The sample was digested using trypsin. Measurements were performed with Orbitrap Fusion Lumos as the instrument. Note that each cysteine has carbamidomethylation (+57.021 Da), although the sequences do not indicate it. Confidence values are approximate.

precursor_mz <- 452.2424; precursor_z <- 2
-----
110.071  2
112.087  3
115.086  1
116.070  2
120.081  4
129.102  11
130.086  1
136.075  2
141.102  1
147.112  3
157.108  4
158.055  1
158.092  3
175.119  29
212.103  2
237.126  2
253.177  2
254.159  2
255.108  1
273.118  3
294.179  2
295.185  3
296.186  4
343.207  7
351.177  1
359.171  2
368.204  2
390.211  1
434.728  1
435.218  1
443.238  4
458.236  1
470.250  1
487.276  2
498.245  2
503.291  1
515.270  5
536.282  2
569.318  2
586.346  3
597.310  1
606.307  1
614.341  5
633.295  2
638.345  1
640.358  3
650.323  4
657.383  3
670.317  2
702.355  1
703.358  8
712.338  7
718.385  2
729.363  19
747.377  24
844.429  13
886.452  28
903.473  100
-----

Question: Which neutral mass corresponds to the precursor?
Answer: 902.470 Da = 2 × (m/z − 1.00728).

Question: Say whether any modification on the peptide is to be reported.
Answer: Nope.

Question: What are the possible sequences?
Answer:
1. RPNFVDR (0.99)

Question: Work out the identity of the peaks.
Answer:
112.087,imm(R-NH3)
120.081,imm(F)
157.108,y1-H2O
158.092,y1-NH3
175.119,y1
254.159,b2
273.118,y2-NH3
351.177,b3-NH3
359.171,int. PNF
368.204,b3
443.238,prec-H2O 2+
458.236,int. PNFV
487.276,a4
498.245,b4-NH3
515.270,b4
536.282,y4
586.346,a5
597.310,b5-NH3
614.341,b5
633.295,y5-NH3
650.323,y5
712.338,b6-NH3
729.363,b6
747.377,y6
903.473,prec

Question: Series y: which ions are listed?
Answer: y1, y4, y5 and y6.

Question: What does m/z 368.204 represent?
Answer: The ion b3 gives the peak at m/z 368.204; it corresponds to the first 3 residues (RPN), charge 1+.

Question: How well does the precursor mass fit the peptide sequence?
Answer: Calculated m/z 452.2434 implies an error of -2.2 ppm.

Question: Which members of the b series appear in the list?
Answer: b2, b3, b4, b5 and b6.